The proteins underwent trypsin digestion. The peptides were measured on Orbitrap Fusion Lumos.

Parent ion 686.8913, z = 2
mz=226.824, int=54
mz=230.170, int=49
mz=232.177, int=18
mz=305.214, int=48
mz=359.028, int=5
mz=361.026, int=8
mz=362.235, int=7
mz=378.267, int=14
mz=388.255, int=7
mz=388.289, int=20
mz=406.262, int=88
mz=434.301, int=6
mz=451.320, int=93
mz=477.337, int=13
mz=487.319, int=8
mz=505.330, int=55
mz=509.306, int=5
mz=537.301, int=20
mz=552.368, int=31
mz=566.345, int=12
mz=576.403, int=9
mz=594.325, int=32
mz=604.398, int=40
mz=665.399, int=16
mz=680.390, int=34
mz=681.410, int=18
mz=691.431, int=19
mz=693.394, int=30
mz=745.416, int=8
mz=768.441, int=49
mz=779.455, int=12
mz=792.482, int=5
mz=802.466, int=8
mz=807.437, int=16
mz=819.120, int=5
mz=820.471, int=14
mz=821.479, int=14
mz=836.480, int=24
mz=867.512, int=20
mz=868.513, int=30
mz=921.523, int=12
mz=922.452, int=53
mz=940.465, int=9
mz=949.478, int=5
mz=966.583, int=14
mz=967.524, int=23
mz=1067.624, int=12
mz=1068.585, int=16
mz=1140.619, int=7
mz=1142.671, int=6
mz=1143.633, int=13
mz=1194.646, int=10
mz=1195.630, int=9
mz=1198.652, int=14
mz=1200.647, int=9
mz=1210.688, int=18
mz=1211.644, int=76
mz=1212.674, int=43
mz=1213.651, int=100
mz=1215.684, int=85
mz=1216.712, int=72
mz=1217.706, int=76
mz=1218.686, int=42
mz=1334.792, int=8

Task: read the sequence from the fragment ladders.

Precursor m/z 686.8913 at 2+ works out to 1371.768 Da neutral mass.

From a start of water plus a proton (19.018), the y ions read from the C-terminal end:
y1 451.320: +432.302 = K(+304.21)
y2 566.345: +115.025 = D
y3 680.390: +114.045 = N
y4 779.455: +99.065 = V
y5 836.480: +57.025 = G
y6 967.524: +131.044 = M
Spacing between the final y ion and MH+: 405.25 = T with the terminal +304.21

The b series goes from the N-terminus, and its starting value is a proton (1.007):
b1 406.262: +405.255 = T with the terminal +304.21
b2 537.301: +131.039 = M
b3 594.325: +57.024 = G
b4 693.394: +99.069 = V
b5 807.437: +114.043 = N
From: last b ion; to: whole peptide (MH+ - H2O); difference: 547.33 = possibly D + K(+304.21)

The peptide that matches is [TMTpro]-TMGVNDK[TMTpro], with a calculated mass of 1371.768 Da.

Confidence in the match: 0.99
Fragment assignments:
m/z 451.320: y1
m/z 406.262: b1
m/z 305.214: whole tag
m/z 680.390: y3
m/z 594.325: b3
m/z 693.394: b4
m/z 836.480: y5
m/z 967.524: y6
m/z 537.301: b2
m/z 665.399: a4
m/z 807.437: b5
m/z 378.267: a1
m/z 566.345: y2
m/z 779.455: y4
m/z 509.306: a2